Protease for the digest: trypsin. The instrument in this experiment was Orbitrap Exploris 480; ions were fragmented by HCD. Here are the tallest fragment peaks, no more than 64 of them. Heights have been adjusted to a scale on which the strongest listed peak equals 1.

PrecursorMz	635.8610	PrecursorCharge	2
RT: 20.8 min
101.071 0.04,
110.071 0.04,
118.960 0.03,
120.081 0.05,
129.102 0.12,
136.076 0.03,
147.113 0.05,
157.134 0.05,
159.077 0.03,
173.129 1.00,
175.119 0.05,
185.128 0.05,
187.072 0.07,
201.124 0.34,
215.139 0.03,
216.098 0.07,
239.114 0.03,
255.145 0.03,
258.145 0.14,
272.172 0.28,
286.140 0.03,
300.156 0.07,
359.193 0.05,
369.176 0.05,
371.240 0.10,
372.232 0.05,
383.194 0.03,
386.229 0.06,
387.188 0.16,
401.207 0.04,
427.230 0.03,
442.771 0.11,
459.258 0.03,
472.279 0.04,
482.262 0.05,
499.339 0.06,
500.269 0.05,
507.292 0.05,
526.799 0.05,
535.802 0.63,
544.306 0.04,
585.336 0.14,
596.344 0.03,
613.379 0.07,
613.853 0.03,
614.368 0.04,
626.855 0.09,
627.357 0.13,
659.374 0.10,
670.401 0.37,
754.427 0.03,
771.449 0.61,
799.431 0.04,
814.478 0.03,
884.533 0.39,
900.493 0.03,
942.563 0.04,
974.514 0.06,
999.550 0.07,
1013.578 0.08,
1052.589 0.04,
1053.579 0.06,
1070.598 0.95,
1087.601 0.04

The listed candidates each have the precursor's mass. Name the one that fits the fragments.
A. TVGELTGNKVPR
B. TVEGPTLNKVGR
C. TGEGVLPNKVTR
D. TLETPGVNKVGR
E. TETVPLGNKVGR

Answer: A (TVGELTGNKVPR).

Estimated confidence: 99%
Peak labels: 159.08 is TG internal | 173.13 is a(2) | 175.12 is y(1) | 187.07 is GE internal | 201.12 is b(2) | 215.14 is LT internal | 255.15 is y(2)-NH3 | 258.15 is b(3) | 272.17 is y(2) | 286.14 is VGE internal | 300.16 is GEL internal | 359.19 is a(4) | 369.18 is b(4)-H2O | 371.24 is y(3) | 386.23 is y(7)++ | 387.19 is b(4) | 401.21 is GELT internal | 442.77 is y(8)++ | 472.28 is a(5) | 482.26 is b(5)-H2O | 499.34 is y(4) | 500.27 is b(5) | 507.29 is y(9)++ | 526.80 is y(10)-H2O++ | 535.80 is y(10)++ | 585.34 is y(11)++ | 613.38 is y(5) | 626.86 is precursor-H2O++ | 627.36 is precursor-H2O++ isotope | 670.40 is y(6) | 754.43 is y(7)-NH3 | 771.45 is y(7) | 884.53 is y(8) | 999.55 is b(10) | 1013.58 is y(9) | 1052.59 is y(10)-H2O | 1053.58 is y(10)-NH3 | 1070.60 is y(10)